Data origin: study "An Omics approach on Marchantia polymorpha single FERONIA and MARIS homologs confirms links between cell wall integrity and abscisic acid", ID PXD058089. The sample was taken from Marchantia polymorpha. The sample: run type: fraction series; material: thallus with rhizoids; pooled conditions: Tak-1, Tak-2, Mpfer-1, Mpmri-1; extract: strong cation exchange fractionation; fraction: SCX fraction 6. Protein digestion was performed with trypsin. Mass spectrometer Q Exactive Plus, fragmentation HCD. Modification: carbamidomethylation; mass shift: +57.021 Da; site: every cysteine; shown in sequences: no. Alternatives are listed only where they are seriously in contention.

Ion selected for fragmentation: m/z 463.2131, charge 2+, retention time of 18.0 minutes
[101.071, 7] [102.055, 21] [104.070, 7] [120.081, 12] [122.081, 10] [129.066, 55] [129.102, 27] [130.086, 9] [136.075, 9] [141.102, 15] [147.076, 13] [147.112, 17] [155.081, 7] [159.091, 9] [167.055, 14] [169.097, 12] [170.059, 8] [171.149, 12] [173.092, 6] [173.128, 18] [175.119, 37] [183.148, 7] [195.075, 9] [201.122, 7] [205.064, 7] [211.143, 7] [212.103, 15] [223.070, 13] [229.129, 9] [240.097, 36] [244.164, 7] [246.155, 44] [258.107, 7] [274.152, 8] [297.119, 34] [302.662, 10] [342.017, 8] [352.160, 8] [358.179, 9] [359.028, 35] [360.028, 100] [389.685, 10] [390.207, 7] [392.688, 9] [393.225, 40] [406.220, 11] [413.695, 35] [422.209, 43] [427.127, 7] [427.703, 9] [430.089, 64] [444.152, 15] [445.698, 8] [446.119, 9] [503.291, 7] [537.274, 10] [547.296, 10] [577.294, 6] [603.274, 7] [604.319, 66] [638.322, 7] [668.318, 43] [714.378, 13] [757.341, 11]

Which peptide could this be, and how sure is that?
EQGM[+15.9949]AFAR (prob. 0.95)

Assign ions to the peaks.
- imm Q, 101.071
- a1, 102.055
- imm F, 120.081
- y1, 175.119
- y2-NH3, 229.129
- b2-H2O, 240.097
- y2, 246.155
- b2, 258.107
- b3-H2O, 297.119
- y3, 393.225
- b4-H2O, 444.152
- y5-CH4SO, 547.296
- y6-CH4SO, 604.319
- y6, 668.318

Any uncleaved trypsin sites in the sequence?
No site was missed.

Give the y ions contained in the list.
y1, y2, y3 and y6.

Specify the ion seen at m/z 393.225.
m/z 393.225 is identified as y3, representing the last 3 residues (FAR), charge 1+.

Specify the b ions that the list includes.
b2.